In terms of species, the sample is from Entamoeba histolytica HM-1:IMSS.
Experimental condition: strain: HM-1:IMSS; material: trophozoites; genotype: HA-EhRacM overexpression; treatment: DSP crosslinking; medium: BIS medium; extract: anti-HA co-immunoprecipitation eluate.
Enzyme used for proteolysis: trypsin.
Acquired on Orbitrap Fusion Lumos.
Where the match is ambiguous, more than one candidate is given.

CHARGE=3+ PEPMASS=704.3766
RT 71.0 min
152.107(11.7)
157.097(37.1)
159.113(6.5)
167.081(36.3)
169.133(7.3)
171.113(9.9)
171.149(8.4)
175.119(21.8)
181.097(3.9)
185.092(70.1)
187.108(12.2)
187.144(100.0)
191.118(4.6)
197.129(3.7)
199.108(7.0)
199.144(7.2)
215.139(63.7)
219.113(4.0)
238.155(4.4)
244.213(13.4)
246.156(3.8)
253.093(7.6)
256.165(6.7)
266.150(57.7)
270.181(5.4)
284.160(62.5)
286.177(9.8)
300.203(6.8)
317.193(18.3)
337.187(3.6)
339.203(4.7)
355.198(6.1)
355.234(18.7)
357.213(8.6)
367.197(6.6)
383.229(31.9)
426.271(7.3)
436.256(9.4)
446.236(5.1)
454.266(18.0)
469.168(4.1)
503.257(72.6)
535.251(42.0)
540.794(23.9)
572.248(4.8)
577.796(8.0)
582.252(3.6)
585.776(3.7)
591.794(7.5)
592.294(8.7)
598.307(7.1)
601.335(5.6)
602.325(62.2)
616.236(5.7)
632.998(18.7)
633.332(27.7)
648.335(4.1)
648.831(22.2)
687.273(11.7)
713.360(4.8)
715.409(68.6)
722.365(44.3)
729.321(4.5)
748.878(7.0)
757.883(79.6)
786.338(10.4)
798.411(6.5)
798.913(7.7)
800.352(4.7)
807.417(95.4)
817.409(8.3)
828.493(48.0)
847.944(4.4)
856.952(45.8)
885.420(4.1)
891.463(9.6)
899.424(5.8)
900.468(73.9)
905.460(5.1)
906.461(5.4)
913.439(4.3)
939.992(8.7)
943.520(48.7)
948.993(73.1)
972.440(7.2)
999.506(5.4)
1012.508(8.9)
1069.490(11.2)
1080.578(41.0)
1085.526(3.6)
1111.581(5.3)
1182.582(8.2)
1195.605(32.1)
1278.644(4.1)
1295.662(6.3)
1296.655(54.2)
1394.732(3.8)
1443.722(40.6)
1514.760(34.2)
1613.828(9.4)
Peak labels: int VG (157.097) | int SV-CO (159.113) | int PS-H2O (167.081) | int VA (171.113) | int VV-CO (171.149) | y1+ (175.119) | int TP-H2O (181.097) | int PS (185.092) | int SV (187.108) | a2+ (187.144) | int AF-CO (191.118) | b2-H2O+ (197.129) | int TP (199.108) | int VV (199.144) | b2+ (215.139) | int AF (219.113) | y2+ (246.156) | int DH (253.093) | int PSV-H2O (266.150) | int VVA (270.181) | int PSV (284.160) | int SVV (286.177) | y3+ (317.193) | int SVVA (357.213) | int PSVV (383.229) | y4+ (446.236) | int PSVVA (454.266) | int TDHD (469.168) | y5+ (503.257) | y10++ (540.794) | y11++ (598.307) | int PSVVAF (601.335) | y6+ (602.325) | y18+++ (632.998) | y18+++ iso1 (633.332) | y12++ (648.831) | y13-H2O++ (713.360) | y7+ (715.409) | y13++ (722.365) | y14-H2O++ (748.878) | y14++ (757.883) | y15-H2O++ (798.411) | y15-H2O++ iso1 (798.913) | y15++ (807.417) | y8+ (828.493) | y16-H2O++ (847.944) | y16++ (856.952) | y17-H2O++ (891.463) | y17++ (900.468) | y18-H2O++ (939.992) | y9+ (943.520) | y18++ (948.993) | y10+ (1080.578) | y11+ (1195.605) | y12-H2O+ (1278.644) | y12+ (1296.655) | y13+ (1443.722) | y14+ (1514.760) | y15+ (1613.828)
Proposed peptide: ITPSVVAFTDHDILVGEAAR
Match confidence: very strong, 99%
Formula: C94H151N25O30
Theoretical neutral mass: 2110.1059 Da
Mass error: +1.0 ppm
Share of listed intensity explained: 84%
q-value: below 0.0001
Organism: Entamoeba histolytica
Measured neutral mass: 2110.108 Da
Order not fixed by the main ion series: I1-T2